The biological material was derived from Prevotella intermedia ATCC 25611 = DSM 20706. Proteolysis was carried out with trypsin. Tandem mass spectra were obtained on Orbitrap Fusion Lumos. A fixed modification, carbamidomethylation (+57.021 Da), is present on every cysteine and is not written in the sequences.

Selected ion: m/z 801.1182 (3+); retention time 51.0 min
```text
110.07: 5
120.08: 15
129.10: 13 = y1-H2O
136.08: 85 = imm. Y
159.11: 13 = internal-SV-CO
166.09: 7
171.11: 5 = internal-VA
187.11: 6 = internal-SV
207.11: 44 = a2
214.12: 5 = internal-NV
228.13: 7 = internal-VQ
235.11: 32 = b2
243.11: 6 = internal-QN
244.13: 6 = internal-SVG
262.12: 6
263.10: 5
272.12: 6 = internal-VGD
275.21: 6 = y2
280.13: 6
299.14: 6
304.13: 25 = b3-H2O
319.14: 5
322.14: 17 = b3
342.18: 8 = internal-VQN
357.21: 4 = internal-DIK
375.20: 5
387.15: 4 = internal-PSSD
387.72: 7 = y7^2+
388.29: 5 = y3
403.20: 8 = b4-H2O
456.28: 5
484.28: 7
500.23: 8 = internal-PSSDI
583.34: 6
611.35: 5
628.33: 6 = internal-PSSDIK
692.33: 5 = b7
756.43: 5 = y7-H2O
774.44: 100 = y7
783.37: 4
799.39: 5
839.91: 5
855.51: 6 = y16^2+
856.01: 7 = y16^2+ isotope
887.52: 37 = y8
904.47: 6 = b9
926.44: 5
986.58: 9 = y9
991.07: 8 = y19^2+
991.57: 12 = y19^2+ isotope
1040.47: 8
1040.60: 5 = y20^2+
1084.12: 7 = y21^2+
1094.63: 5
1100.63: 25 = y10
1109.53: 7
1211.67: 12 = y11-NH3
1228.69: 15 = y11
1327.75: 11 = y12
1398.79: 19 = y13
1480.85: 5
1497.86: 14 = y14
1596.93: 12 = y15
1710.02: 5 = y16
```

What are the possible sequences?
YASVGDVIVVAVQNVIPSSDIKK
Confidence: 99%
Also possible: none in contention

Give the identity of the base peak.
That peak, m/z 774.44, is y7: the last 7 residues (PSSDIKK), charge 1+.

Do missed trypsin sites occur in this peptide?
After K22; 1 in total.